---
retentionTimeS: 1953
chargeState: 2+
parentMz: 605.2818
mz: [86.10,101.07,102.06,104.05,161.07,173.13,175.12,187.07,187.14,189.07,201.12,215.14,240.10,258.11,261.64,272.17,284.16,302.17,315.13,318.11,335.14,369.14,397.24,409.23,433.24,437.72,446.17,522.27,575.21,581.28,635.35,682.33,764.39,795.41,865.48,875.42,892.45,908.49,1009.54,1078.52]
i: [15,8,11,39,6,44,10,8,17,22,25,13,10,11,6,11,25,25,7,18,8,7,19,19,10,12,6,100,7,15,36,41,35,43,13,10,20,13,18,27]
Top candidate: MGEQELPSYR
Probability correct: 99%
Modifications: none | Formula: C51H80N14O18S | Cleavages seen: 7 of 9 | Neutral mass: 1208.549 Da
Fragment ions: L/I immonium = 86.10; Q immonium = 101.07; E immonium = 102.06; M immonium = 104.05; a2 = 161.07; y1 = 175.12; internal GE = 187.07; b2 = 189.07; internal EQ-H2O = 240.10; internal EQ = 258.11; internal GEQ = 315.13; b3 = 318.11; y7-H2O^2+ = 437.72; b4 = 446.17; y4 = 522.27; b5 = 575.21; y5 = 635.35; y6 = 764.39; y7-NH3 = 875.42; y7 = 892.45; y9 = 1078.52
Likely also present: SITIITGDHPR (2+, m/z 605.33): b2 = 201.12; y2 = 272.17; b3 = 302.17; y3 = 409.23; y5 = 581.28; y6 = 682.33; y7 = 795.41; y8 = 908.49; y9 = 1009.54

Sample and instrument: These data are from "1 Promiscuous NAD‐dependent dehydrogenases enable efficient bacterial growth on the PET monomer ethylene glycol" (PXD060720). Source organism: Paracoccus denitrificans SD1. Experimental condition: material: cells. Proteins were subjected to digestion with trypsin. Note that the data were acquired on Orbitrap Exploris 480 with HCD fragmentation.